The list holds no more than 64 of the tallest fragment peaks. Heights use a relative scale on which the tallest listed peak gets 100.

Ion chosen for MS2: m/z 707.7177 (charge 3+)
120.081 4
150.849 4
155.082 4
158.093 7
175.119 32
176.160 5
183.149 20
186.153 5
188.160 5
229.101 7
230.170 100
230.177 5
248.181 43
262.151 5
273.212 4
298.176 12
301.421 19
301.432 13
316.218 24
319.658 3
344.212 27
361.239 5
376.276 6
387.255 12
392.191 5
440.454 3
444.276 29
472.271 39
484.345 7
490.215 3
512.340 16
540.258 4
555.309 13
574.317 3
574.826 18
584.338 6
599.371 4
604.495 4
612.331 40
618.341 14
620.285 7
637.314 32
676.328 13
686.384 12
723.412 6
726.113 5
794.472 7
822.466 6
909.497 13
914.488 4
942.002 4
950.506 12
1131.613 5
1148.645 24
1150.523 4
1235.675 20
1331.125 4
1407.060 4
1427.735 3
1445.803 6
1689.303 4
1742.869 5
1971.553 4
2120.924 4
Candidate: [+229.1629]-NQM[+15.9949]GPISPGK[+229.1629]PMFSR
P(correct): 99%
Alternatives: none in contention
Formula: C87[13C]8H155N23[15N]2O25S2
Monoisotopic mass: 2120.1276 Da
Precursor mass error: +1.7 ppm
Explained intensity: 70%
Bond coverage: 9 of 14
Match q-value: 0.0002
Protein: Constitutive coactivator of PPAR-gamma-like protein 2 (Fam120c, Q8C3F2)
Location: 430-444
Order taken from the database: M3-G4, P5-I6, P8-K10, M12-F13
Peaks accounted for:
120.081 imm(F)
155.082 internal-GP
158.093 y1-NH3
175.119 y1
229.101 internal-PM
230.170 intact tag
262.151 y2
298.176 internal-PIS
316.218 a1
344.212 b1
392.191 y3-NH3
444.276 a2
472.271 b2
512.340 internal-PGK[+229.1629]
540.258 y4
555.309 b3-CH4SO
574.826 y8^2
599.371 internal-SPGK[+229.1629]
612.331 b4-CH4SO
618.341 y9^2
620.285 y5-NH3
637.314 y5
676.328 b4
686.384 precursor-CH4SO^3
723.412 y11^2
822.466 b6-CH4SO
909.497 b7-CH4SO
1131.613 y8-NH3
1148.645 y8
1235.675 y9
1445.803 y11

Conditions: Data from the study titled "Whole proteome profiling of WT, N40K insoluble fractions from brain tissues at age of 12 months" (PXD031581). Source species: Mus musculus. Sample conditions: run type: fraction series; material: hippocampus; time: 12 months of age; extract: RIPA-insoluble fraction (8 M urea, 2% SDS); tmt mix: wild type and N40K transgenic; fraction: 25. Enzymatic digestion was performed using trypsin. Spectra were recorded on Q Exactive HF using HCD fragmentation.